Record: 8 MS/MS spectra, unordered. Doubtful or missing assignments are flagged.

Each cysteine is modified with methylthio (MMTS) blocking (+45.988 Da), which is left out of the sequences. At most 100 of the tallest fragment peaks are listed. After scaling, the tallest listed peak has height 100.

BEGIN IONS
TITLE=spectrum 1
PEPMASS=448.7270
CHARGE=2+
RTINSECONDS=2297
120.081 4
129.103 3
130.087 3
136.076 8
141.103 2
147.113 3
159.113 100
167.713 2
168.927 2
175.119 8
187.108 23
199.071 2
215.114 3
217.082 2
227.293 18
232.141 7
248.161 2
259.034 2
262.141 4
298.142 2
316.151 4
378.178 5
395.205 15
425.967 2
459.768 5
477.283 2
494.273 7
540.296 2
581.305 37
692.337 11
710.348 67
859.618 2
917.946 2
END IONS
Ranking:
#1 SVESVYGR [99%]
Precursor error: -0.6 ppm | Bond coverage: 6 of 7 | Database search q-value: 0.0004 | Residues whose order the peaks leave open: S1-V2
Identified fragments:
* 136.076 = imm. Y
* 159.113 = a2
* 175.119 = y1
* 187.108 = b2
* 199.071 = internal-ES-18
* 215.114 = y2-17
* 217.082 = internal-ES
* 232.141 = y2
* 298.142 = b3-18
* 316.151 = b3
* 378.178 = y3-17
* 395.205 = y3
* 494.273 = y4
* 581.305 = y5
* 692.337 = y6-18
* 710.348 = y6

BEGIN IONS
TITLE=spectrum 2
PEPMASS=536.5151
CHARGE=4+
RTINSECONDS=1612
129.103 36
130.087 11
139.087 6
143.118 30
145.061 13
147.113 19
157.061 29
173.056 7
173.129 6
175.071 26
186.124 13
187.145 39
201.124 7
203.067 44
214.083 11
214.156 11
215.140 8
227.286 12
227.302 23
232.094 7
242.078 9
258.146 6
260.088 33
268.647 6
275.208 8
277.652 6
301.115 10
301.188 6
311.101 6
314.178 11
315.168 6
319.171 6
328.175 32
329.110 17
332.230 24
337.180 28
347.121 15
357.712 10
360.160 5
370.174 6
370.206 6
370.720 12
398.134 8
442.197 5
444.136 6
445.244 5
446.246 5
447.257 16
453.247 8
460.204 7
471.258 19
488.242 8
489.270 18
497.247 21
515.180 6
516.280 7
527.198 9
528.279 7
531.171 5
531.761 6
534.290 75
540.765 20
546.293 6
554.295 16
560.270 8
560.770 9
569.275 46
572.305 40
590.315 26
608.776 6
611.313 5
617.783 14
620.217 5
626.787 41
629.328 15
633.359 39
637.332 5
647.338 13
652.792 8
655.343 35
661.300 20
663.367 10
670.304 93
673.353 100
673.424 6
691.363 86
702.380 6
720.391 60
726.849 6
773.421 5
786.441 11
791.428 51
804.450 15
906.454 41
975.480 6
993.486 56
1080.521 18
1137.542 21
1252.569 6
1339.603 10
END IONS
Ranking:
#1 LDGSRIDVISGSDLETSNIK with an aluminium ion in place of three protons (+23.958 Da); the site is not settled [40%]
#2 something unlisted [60%]
Identified fragments:
* 129.103 = y1-18
* 130.087 = y1-17
* 147.113 = y1
* 214.083 = internal-SGS-18
* 232.094 = internal-SGS
* 242.078 = internal-GSD-18
* 258.146 = internal-ISG
* 260.088 = internal-GSD
* 337.180 = y6-18^2+
* 347.121 = internal-SGSD
* 488.242 = b9-18^2+
* 497.247 = b9^2+
* 531.761 = b10-18^2+
* 540.765 = b10^2+
* 560.270 = b11-18^2+
* 560.770 = b11-17^2+
* 569.275 = b11^2+
* 661.300 = b13-18^2+
* 670.304 = b13^2+
* 673.353 = y6-18
* 691.363 = y6
* 726.849 = b14^2+
* 786.441 = y7-18
* 804.450 = y7
* 975.480 = b9-18
* 993.486 = b9
* 1080.521 = b10
* 1137.542 = b11
* 1339.603 = b13

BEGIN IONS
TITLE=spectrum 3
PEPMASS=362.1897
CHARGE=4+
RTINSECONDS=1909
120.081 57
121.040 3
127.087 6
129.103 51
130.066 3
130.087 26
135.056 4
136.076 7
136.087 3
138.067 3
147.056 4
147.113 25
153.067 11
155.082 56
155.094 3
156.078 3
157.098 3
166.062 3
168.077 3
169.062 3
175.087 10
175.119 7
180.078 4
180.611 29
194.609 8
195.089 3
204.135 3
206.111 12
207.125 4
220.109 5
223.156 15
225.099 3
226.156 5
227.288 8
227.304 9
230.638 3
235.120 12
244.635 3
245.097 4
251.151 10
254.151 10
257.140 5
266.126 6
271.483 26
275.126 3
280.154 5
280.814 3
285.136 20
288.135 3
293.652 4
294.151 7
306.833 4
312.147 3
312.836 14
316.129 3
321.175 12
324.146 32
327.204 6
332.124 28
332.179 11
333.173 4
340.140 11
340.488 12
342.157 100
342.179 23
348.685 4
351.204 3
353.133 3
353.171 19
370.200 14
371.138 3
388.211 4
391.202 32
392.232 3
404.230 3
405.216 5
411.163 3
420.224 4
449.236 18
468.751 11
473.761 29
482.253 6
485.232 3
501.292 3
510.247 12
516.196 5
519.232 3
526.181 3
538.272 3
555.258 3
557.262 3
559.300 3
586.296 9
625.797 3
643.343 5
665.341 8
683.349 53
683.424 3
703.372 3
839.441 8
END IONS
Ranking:
#1 HFGPAPGVPHSNTK [90%]
Precursor error: +5.9 ppm | Bond coverage: 9 of 13 | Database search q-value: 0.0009 | Residues whose order the peaks leave open: H1-F2, G7-V8, S11-T13
Identified fragments:
* 120.081 = imm. F
* 127.087 = internal-GP-28
* 129.103 = y1-18
* 130.087 = y1-17
* 147.113 = y1
* 155.082 = internal-GP
* 157.098 = internal-GV
* 207.125 = internal-PH-28
* 220.109 = b4^2+
* 225.099 = internal-HS
* 235.120 = internal-PH
* 254.151 = internal-PGV
* 257.140 = a2
* 285.136 = b2
* 293.652 = y5^2+
* 312.836 = y9^3+
* 324.146 = b3-18
* 333.173 = b10^3+
* 342.157 = b3
* 342.179 = y6^2+
* 351.204 = internal-PGVP
* 420.224 = y8^2+
* 449.236 = y4
* 468.751 = y9^2+
* 482.253 = a5
* 510.247 = b5
* 586.296 = y5
* 665.341 = y6-18
* 683.349 = y6
* 839.441 = y8

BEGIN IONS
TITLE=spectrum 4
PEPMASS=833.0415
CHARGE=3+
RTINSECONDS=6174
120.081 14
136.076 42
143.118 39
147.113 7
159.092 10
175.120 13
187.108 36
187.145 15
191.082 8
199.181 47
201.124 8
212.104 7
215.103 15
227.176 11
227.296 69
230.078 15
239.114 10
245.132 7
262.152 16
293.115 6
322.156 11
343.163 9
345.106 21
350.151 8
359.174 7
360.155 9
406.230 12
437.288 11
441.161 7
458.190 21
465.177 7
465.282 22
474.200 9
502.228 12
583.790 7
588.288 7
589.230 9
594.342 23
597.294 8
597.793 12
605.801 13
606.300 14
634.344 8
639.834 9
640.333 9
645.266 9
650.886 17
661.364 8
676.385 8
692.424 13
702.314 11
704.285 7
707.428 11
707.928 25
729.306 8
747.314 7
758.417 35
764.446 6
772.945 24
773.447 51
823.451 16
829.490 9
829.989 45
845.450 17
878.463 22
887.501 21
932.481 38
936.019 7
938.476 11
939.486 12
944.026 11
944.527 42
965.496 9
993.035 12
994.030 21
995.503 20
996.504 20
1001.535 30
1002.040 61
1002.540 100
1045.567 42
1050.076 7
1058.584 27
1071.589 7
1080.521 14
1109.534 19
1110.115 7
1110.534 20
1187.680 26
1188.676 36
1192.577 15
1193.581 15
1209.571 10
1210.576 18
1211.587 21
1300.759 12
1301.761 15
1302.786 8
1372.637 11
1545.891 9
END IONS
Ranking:
#1 DVEAGTSSFTEYEDSPFDIASTK isolated at M+1 [90%]
Bond coverage: 10 of 22 | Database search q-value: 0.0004 | Residues whose order the peaks leave open: D1-V2, E3-S8, F9-E11, P16-F17, D18-I19, A20-T22
Identified fragments:
* 120.081 = imm. F
* 136.076 = imm. Y
* 147.113 = y1
* 159.092 = y3-18^2+
* 187.108 = a2
* 215.103 = b2
* 406.230 = y4
* 634.344 = y6
* 729.306 = b8-18
* 747.314 = b8
* 878.463 = y8
* 965.496 = y9
* 1080.521 = y10
* 1209.571 = y11
* 1210.576 = y11 13C
* 1211.587 = y11 13C2
* 1372.637 = y12

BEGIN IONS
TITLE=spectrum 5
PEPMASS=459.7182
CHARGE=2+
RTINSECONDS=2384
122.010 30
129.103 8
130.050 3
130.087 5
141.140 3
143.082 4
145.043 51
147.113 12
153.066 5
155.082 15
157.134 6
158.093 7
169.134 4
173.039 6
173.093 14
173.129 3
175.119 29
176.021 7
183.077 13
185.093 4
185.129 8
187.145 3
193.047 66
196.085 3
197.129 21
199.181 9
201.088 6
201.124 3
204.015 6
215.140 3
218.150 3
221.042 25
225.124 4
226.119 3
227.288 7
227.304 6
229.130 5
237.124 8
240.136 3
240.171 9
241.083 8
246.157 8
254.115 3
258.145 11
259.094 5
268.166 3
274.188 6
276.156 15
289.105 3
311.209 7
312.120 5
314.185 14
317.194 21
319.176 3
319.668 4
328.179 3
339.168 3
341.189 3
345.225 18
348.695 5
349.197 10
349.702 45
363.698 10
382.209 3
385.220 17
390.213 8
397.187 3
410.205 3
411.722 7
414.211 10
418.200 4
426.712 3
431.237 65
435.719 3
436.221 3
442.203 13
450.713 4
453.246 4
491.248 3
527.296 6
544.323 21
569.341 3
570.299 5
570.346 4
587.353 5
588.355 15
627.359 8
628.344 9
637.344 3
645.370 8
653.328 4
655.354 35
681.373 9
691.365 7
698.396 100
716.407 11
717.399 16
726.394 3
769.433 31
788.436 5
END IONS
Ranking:
#1 CAAT[Dehydrated]LNAAR [70%]
#2 something unlisted [30%]
Identified fragments:
* 122.010 = a1
* 143.082 = internal-AA
* 155.082 = internal-AT[Dehydrated]
* 158.093 = y1-17
* 169.134 = internal-T[Dehydrated]L-28
* 175.119 = y1
* 193.047 = a2
* 197.129 = internal-T[Dehydrated]L
* 221.042 = b2
* 226.119 = internal-AAT[Dehydrated]
* 229.130 = y2-17
* 246.157 = y2
* 268.166 = internal-AT[Dehydrated]L
* 314.185 = y6^2+
* 317.194 = y3
* 341.189 = y7-17^2+
* 349.702 = y7^2+
* 382.209 = internal-AT[Dehydrated]LN
* 385.220 = y8^2+
* 414.211 = y4-17
* 431.237 = y4
* 450.713 = prec-18^2+
* 527.296 = y5-17
* 544.323 = y5
* 627.359 = y6
* 681.373 = y7-17
* 698.396 = y7
* 769.433 = y8

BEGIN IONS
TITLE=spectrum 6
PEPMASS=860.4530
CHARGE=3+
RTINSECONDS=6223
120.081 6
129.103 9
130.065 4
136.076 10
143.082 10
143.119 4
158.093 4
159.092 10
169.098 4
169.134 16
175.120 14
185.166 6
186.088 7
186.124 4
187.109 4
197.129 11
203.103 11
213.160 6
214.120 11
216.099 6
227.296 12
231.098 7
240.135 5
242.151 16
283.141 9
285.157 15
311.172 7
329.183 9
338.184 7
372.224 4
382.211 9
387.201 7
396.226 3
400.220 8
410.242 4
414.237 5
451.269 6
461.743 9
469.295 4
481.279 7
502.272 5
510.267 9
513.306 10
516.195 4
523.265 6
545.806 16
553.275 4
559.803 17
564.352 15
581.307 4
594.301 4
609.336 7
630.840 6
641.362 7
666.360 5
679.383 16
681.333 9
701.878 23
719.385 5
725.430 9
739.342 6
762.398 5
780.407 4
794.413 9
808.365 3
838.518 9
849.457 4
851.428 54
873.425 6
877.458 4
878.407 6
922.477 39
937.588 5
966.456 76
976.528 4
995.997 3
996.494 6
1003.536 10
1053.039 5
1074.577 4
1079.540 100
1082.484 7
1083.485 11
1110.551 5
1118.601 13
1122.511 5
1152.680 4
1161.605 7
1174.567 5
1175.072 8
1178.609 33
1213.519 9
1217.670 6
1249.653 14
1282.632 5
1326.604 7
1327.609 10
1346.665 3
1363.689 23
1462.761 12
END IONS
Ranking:
#1 KAGQQLVIVSQVLMDDINTGYER isolated at M+2 [85%]
#2 something unlisted [15%]
Bond coverage: 9 of 22 | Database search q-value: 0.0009 | Residues whose order the peaks leave open: K1-V7, S10-Q11, D15-I17, N18-E22
Identified fragments:
* 136.076 = imm. Y
* 158.093 = y1-17
* 175.120 = y1
* 240.135 = b3-17
* 469.295 = b9^2+
* 609.336 = b6-17
* 725.430 = b7
* 739.342 = y6
* 838.518 = b8
* 937.588 = b9
* 1082.484 = y9
* 1083.485 = y9 13C
* 1152.680 = b11
* 1213.519 = y10
* 1326.604 = y11
* 1327.609 = y11 13C

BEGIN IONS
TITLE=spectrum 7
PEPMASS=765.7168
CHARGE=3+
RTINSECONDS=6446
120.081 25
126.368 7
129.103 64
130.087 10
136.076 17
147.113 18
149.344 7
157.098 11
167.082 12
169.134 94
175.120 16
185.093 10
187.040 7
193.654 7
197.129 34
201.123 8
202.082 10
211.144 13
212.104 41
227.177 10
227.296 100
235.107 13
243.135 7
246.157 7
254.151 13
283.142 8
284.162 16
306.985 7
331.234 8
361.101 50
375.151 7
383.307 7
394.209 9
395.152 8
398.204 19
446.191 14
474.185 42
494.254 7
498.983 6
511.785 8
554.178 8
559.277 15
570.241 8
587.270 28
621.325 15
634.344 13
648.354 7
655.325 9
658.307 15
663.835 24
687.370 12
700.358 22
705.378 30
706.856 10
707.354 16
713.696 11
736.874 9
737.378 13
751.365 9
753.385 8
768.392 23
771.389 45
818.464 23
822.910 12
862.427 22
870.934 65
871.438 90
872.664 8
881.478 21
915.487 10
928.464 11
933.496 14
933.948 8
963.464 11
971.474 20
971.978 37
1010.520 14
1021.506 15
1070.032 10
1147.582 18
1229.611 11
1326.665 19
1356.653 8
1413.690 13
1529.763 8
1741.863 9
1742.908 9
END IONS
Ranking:
#1 GVPVSNPN[Deamidated]GPLDHELFLLCAR [90%]
#2 GVPVSN[Deamidated]PNGPLDHELFLLCAR [5%]
Precursor error: +4.3 ppm | Bond coverage: 16 of 20 | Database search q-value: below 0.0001 | Residues whose order the peaks leave open: G1-V2, P10-D12
Identified fragments (top candidate):
* 120.081 = imm. F
* 129.103 = a2
* 157.098 = b2
* 175.120 = y1
* 246.157 = y2
* 254.151 = b3
* 284.162 = internal-PVS
* 395.152 = y3
* 398.204 = internal-PVSN
* 621.325 = y5
* 736.874 = y12^2+
* 737.378 = y12^2+ 13C
* 751.365 = y6-17
* 768.392 = y6
* 822.910 = y14^2+
* 862.427 = y15-18^2+
* 871.438 = y15^2+
* 881.478 = y7
* 928.464 = y16^2+
* 963.464 = y17-17^2+
* 971.978 = y17^2+
* 1010.520 = y8
* 1021.506 = y18^2+
* 1070.032 = y19^2+
* 1147.582 = y9
* 1529.763 = y13
* 1741.863 = y15

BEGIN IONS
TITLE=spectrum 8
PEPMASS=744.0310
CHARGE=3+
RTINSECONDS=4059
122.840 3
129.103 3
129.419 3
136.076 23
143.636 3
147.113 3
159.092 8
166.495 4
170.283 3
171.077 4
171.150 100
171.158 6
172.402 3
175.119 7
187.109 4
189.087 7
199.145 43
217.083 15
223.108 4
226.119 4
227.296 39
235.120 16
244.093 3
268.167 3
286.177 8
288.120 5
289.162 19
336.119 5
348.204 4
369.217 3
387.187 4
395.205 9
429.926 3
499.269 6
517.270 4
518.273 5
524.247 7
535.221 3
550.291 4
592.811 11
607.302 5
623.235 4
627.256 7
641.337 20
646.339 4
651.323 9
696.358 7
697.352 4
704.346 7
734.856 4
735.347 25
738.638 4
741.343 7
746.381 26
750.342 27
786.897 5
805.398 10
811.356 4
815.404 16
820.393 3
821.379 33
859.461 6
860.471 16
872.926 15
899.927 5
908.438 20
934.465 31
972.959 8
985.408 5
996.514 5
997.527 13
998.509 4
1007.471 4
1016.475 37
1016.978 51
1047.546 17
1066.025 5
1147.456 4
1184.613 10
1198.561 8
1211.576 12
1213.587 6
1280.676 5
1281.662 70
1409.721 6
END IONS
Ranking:
#1 VVSEADGYQPHLIAPEQ[Deamidated]GYR [99%]
Precursor error: +0.4 ppm | Bond coverage: 17 of 19 | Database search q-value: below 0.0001 | Residues whose order the peaks leave open: P15-E16, G18-Y19
Identified fragments:
* 136.076 = imm. Y
* 171.150 = a2
* 175.119 = y1
* 187.109 = internal-VS
* 189.087 = internal-SE-28
* 199.145 = b2
* 217.083 = internal-SE
* 226.119 = internal-QP
* 235.120 = internal-PH
* 244.093 = internal-ADG
* 268.167 = b3-18
* 286.177 = b3
* 288.120 = internal-SEA
* 336.119 = internal-DGY
* 348.204 = internal-PHL
* 387.187 = internal-VSEA
* 395.205 = y3
* 524.247 = y4
* 592.811 = y10^2+
* 641.337 = y11^2+
* 696.358 = b13-18^2+
* 750.342 = y6
* 786.897 = y13^2+
* 815.404 = y14^2+
* 821.379 = b8
* 872.926 = y15^2+
* 899.927 = y16-17^2+
* 908.438 = y16^2+
* 934.465 = y8
* 972.959 = y17^2+
* 1007.471 = y18-18^2+
* 1016.475 = y18^2+
* 1016.978 = y18^2+ 13C
* 1047.546 = y9
* 1066.025 = y19^2+
* 1184.613 = y10
* 1281.662 = y11
* 1409.721 = b13

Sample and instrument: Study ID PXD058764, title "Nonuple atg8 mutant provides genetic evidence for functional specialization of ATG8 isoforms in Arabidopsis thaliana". The sample comes from Arabidopsis thaliana. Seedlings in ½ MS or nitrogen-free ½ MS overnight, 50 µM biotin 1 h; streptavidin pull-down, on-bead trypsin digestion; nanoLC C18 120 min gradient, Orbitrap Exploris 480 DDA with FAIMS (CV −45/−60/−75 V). Conditions of this sample: strain: Col-0; material: seedlings, 7-day-old; extract: streptavidin pull-down of biotinylated proteins, on-bead trypsin digest. The proteins had been digested by trypsin. Note that the data were acquired on Orbitrap Exploris 480 with HCD fragmentation.